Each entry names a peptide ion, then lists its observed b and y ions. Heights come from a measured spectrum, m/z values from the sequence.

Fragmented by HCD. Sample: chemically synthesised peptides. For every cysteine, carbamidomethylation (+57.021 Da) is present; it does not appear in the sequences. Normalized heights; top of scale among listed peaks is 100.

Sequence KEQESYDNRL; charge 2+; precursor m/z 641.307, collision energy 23
258.145 ... 11 b2
386.203 ... 6 b3
402.246 ... 100 y3
512.738 ... 3 y8²⁺
515.246 ... 15 b4
517.273 ... 12 y4
575.760 ... 19 b9²⁺
577.260 ... 9 y9²⁺
680.336 ... 10 y5
765.341 ... 3 b6
767.368 ... 33 y6
880.368 ... 88 b7
896.411 ... 20 y7
1024.469 ... 43 y8
1153.512 ... 57 y9

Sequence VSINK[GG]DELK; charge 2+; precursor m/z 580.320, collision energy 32
147.113 ... 20 y1
187.108 ... 29 b2
260.197 ... 19 y2
373.706 ... 2 y5²⁺
389.239 ... 10 y3
414.235 ... 2 b4
430.727 ... 10 y6²⁺
487.269 ... 18 y7²⁺
504.266 ... 26 y4
507.267 ... 1 b8²⁺
530.785 ... 17 y8²⁺
656.373 ... 2 b5
746.404 ... 34 y5
771.400 ... 2 b6
860.447 ... 100 y6
900.442 ... 2 b7
973.531 ... 44 y7
1013.526 ... 2 b8
1060.563 ... 51 y8

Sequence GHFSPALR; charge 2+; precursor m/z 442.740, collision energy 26
175.119 ... 6 y1
195.088 ... 74 b2
342.156 ... 18 b3
414.230 ... 10 y7²⁺
429.188 ... 4 b4
456.293 ... 17 y4
543.325 ... 41 y5
597.278 ... 1 b6
690.393 ... 100 y6

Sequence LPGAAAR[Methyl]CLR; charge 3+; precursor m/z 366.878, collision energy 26
175.119 ... 3 y1
211.144 ... 1 b2
345.197 ... 1 y5²⁺
380.716 ... 2 y6²⁺
416.235 ... 10 y7²⁺
444.745 ... 100 y8²⁺
448.234 ... 1 y3
493.272 ... 96 y9²⁺
811.424 ... 1 b8

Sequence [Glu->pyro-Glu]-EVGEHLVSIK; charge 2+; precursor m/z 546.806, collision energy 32
147.113 ... 100 y1
211.108 ... 7 b2
260.197 ... 25 y2
347.229 ... 53 y3
348.724 ... 30 y6²⁺
413.245 ... 3 y7²⁺
417.211 ... 7 b8²⁺
441.756 ... 21 y8²⁺
446.297 ... 28 y4
491.290 ... 2 y9²⁺
534.231 ... 70 b5
559.381 ... 24 y5
647.315 ... 61 b6
696.440 ... 20 y6
746.383 ... 59 b7
825.483 ... 2 y7
833.415 ... 40 b8
882.504 ... 4 y8
946.499 ... 6 b9

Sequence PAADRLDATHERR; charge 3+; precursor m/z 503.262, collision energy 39
166.114 ... 36 y2²⁺
169.097 ... 21 b2
175.119 ... 77 y1
230.635 ... 3 y3²⁺
240.134 ... 4 b3
256.135 ... 1 b5²⁺
299.164 ... 13 y4²⁺
331.220 ... 12 y2
349.688 ... 6 y5²⁺
355.161 ... 5 b4
370.190 ... 6 b7²⁺
385.207 ... 100 y6²⁺
405.709 ... 2 b8²⁺
442.720 ... 4 y7²⁺
460.263 ... 7 y3
499.262 ... 10 y8²⁺
511.262 ... 8 b5
524.762 ... 3 b10²⁺
577.313 ... 6 y9²⁺
589.283 ... 3 b11²⁺
597.322 ... 5 y4
624.346 ... 2 b6
667.334 ... 15 b12²⁺
670.345 ... 5 y11²⁺
698.369 ... 8 y5
705.863 ... 11 y12²⁺
739.373 ... 36 b7
769.406 ... 4 y6
810.410 ... 4 b8
911.458 ... 6 b9
1048.517 ... 1 b10
1177.560 ... 4 b11

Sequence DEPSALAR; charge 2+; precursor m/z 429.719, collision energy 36
175.119 ... 21 y1
245.077 ... 8 b2
246.156 ... 7 y2
307.685 ... 15 y6²⁺
359.240 ... 10 y3
430.277 ... 32 y4
517.309 ... 100 y5
614.362 ... 67 y6

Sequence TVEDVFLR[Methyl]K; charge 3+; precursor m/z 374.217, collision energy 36
147.113 ... 6 y1
201.123 ... 35 b2
289.195 ... 16 y4²⁺
317.230 ... 19 y2
338.729 ... 7 y5²⁺
396.242 ... 2 y6²⁺
430.314 ... 59 y3
445.193 ... 3 b4
577.382 ... 100 y4
676.450 ... 28 y5
791.477 ... 23 y6
920.520 ... 9 y7

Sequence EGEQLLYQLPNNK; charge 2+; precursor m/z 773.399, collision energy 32
147.113 ... 4 y1
187.071 ... 8 b2
261.156 ... 12 y2
316.114 ... 6 b3
375.199 ... 6 y3
444.173 ... 8 b4
472.251 ... 100 y4
557.257 ... 10 b5
670.341 ... 4 b6
713.394 ... 11 y6
833.404 ... 2 b7
876.457 ... 40 y7
961.463 ... 2 b8
989.541 ... 29 y8
1074.547 ... 1 b9
1102.625 ... 11 y9
1230.684 ... 2 y10

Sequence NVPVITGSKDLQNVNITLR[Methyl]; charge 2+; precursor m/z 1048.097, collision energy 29
189.135 ... 1 y1
214.119 ... 3 b2
403.266 ... 2 y3
410.240 ... 3 b4
516.350 ... 1 y4
523.324 ... 1 b5
624.372 ... 1 b6
630.393 ... 3 y5
736.415 ... 3 y13²⁺
786.939 ... 6 y14²⁺
843.481 ... 8 y15²⁺
941.541 ... 100 y17²⁺
971.563 ... 4 y8
1084.647 ... 4 y9
1199.674 ... 8 y10
1327.769 ... 3 y11
1414.801 ... 3 y12
1471.823 ... 11 y13
1572.870 ... 12 y14
1685.954 ... 3 y15
1882.076 ... 4 y17

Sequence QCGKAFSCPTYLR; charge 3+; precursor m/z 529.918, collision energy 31
175.119 ... 15 y1
288.203 ... 10 y2
289.096 ... 2 b2
325.187 ... 29 y5²⁺
405.202 ... 5 y6²⁺
451.266 ... 13 y3
552.314 ... 17 y4
621.819 ... 1 y10²⁺
649.367 ... 100 y5
730.345 ... 4 y12²⁺
779.350 ... 2 b7
809.397 ... 9 y6
896.429 ... 7 y7
1043.498 ... 2 y8
1114.535 ... 3 y9

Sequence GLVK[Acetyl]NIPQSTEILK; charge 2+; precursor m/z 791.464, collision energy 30
147.113 ... 3 y1
171.113 ... 5 b2
260.197 ... 3 y2
270.181 ... 12 b3
373.281 ... 2 y3
440.287 ... 6 b4
502.324 ... 2 y4
554.330 ... 6 b5
603.371 ... 2 y5
656.877 ... 4 y11²⁺
667.414 ... 11 b6
690.403 ... 4 y6
706.411 ... 1 y12²⁺
818.462 ... 2 y7
915.515 ... 100 y8
1028.599 ... 12 y9
1142.642 ... 23 y10
1312.747 ... 9 y11
1411.816 ... 1 y12

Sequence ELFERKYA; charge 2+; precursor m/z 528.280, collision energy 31
243.134 ... 18 b2
253.118 ... 14 y2
407.216 ... 31 y6²⁺
463.758 ... 15 y7²⁺
483.756 ... 24 b7²⁺
537.314 ... 16 y4
666.357 ... 50 y5
803.441 ... 25 b6
813.425 ... 100 y6